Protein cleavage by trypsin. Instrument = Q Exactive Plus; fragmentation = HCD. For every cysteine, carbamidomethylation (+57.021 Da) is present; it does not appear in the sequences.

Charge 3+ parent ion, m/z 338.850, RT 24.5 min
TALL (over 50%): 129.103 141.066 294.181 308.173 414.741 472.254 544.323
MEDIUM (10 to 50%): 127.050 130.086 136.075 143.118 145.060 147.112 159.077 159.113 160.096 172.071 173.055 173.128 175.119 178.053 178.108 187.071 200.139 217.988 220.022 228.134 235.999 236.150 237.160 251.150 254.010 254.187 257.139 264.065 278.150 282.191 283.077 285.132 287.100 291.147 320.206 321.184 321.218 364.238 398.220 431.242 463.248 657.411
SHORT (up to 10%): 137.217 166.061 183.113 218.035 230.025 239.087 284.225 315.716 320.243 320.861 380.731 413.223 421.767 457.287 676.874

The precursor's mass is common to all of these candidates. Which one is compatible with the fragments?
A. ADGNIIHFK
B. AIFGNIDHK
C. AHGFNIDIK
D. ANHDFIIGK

Answer: A
Matched fragment ions of the b and y series: 8 for A, 2 for B, 2 for C and 3 for D.

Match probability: 99%
Fragment annotation: y1-H2O at 129.103; y7++ at 414.741; y4 at 544.323; y8++ at 472.254; y2 at 294.181; y3 at 431.242; y1 at 147.112; y5 at 657.411; y1-NH3 at 130.086; b2 at 187.071; a2 at 159.077; y8-H2O++ at 463.248; internal DGN at 287.100; internal IHF at 398.220